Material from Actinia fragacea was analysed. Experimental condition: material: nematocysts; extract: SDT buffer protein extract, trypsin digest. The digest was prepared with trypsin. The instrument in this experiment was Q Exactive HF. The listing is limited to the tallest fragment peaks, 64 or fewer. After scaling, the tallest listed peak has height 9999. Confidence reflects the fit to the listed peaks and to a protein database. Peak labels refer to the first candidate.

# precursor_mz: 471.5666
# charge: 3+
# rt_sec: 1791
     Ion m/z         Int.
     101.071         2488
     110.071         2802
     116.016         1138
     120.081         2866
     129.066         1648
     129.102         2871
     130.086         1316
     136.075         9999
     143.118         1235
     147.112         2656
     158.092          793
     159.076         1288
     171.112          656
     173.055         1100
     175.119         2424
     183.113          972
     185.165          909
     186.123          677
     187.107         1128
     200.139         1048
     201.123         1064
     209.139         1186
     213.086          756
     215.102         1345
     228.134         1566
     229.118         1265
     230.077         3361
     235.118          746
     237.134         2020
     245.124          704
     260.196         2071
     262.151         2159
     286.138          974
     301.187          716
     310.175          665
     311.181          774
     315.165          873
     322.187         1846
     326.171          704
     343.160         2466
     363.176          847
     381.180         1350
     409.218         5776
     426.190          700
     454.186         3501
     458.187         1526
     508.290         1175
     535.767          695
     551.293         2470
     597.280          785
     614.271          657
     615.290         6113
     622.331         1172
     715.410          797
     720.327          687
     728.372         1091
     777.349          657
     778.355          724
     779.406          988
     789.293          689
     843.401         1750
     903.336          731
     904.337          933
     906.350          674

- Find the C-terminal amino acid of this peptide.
  K = lysine.

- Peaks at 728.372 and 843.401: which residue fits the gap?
  The distance between the peaks is 115.029, which fits the residue mass of aspartate (D), 115.027.

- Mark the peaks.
  * 101.071 = a2
* 110.071 = immonium H
* 129.066 = b2
* 129.102 = y1-H2O
* 130.086 = y1-NH3
* 147.112 = y1
* 200.139 = a3
* 228.134 = b3
* 230.077 = int. DGG
* 286.138 = int. AVD
* 315.165 = a4
* 326.171 = int. DIP
* 343.160 = b4
* 381.180 = y3
* 535.767 = y10++
* 551.293 = y5-CH4SO
* 597.280 = y5-H2O
* 615.290 = y5
* 728.372 = y6
* 779.406 = y7-CH4SO
* 843.401 = y7

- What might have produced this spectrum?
  GAVDGGLDIPHSM(ox)K, 99%

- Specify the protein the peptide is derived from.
  Large ribosomal subunit protein uL18 (LOC116297726, A0A6P8I247, Actinia tenebrosa), residues 165 to 178 (other genes whose proteins hold it: 1).

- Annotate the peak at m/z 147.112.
  m/z 147.112 is due to y1, that is, the last residue (K), charge 1+.